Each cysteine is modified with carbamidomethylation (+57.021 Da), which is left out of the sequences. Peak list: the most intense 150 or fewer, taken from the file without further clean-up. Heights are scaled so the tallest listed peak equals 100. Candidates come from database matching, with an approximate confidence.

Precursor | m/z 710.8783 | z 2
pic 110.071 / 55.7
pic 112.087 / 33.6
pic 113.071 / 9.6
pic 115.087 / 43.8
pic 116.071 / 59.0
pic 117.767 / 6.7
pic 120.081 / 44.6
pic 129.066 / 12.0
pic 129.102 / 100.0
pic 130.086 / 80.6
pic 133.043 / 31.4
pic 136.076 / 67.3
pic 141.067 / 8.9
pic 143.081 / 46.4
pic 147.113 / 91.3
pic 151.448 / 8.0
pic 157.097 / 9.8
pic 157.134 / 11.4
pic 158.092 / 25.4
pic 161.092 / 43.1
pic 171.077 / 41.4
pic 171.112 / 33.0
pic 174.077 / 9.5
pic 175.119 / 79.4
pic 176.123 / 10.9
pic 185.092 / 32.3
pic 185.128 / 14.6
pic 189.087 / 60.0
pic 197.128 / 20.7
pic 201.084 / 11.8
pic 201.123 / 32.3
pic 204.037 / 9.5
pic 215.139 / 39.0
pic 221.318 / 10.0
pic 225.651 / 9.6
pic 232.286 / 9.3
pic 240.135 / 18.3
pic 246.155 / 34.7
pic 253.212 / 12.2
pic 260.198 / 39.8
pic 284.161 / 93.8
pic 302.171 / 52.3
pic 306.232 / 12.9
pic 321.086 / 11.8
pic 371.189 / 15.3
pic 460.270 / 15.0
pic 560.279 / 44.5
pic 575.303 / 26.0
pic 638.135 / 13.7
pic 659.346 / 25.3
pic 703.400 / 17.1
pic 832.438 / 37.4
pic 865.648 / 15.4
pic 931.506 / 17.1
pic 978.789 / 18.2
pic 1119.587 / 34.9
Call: STLSTVEKN(+0.98)EAIK
Reliability: near certain, 98%
Elemental formula: C60H105N15O24
Error: -2.6 ppm
Matched intensity: 43%
Bond coverage: 9 of 12
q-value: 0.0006
Precursor neutral mass: 1419.742 Da
Order not shown by the fragments: S1-T2, S4-T5, E10-A11
Assignments: y1-H2O at 129.102 | y1-NH3 at 130.086 | y1 at 147.113 | a2 at 161.092 | b2-H2O at 171.077 | b2 at 189.087 | y2 at 260.198 | b3-H2O at 284.161 | b3 at 302.171 | b4-H2O at 371.189 | y4 at 460.270 | y5 at 575.303 | y6 at 703.400 | y7 at 832.438 | y8 at 931.506 | y10 at 1119.587

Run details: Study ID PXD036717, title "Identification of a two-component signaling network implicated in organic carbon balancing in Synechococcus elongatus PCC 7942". The analysed material came from Synechococcus elongatus PCC 7942 = FACHB-805. Peptides were generated by digestion with trypsin. Mass spectrometer used: Q Exactive. Where isotope peaks gave a fragment's charge, it was converted to its singly charged m/z.